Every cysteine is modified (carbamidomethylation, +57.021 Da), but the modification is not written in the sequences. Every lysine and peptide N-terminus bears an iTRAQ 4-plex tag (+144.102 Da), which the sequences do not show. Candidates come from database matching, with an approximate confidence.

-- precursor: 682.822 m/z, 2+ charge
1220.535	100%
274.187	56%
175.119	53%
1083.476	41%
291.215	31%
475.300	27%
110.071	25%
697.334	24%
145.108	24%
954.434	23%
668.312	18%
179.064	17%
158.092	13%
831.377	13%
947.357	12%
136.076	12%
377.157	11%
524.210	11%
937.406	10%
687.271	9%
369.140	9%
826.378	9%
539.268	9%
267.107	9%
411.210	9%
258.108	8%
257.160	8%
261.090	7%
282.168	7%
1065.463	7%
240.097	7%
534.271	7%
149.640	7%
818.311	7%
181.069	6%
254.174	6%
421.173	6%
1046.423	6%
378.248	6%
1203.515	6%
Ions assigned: 175.119 [y1], 274.187 [y2], 534.271 [y4], 697.334 [y5], 826.378 [y6], 954.434 [y7], 1083.476 [y8], 282.168 [b1], 411.210 [b2], 539.268 [b3], 668.312 [b4], 831.377 [b5], 158.092 [y1-NH3], 257.160 [y2-NH3], 937.406 [y7-NH3], 1065.463 [y8-H2O], 254.174 [a1], 240.097 [internal EQ-H2O], 258.108 [internal EQ], 261.090 [internal ME], 421.173 [internal QEY], 110.071 [imm. H], 136.076 [imm. Y], 145.108 [intact tag]
Ranking: {"HEQEYMEVR": "99%"}
Modified residues: only the fixed ones; Monoisotopic mass: 1363.6312 Da; Cleavages seen: 7 of 8; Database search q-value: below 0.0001; Protein's organism: Mus musculus; Stretches of unproven order: M6-E7

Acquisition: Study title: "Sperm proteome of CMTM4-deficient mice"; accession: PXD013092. The sample analysed here came from Mus musculus. Sample details: material: sperm; itraq mix: Cmtm4 knockout and wild type. The proteins had been digested by trypsin. Instrument: Q Exactive.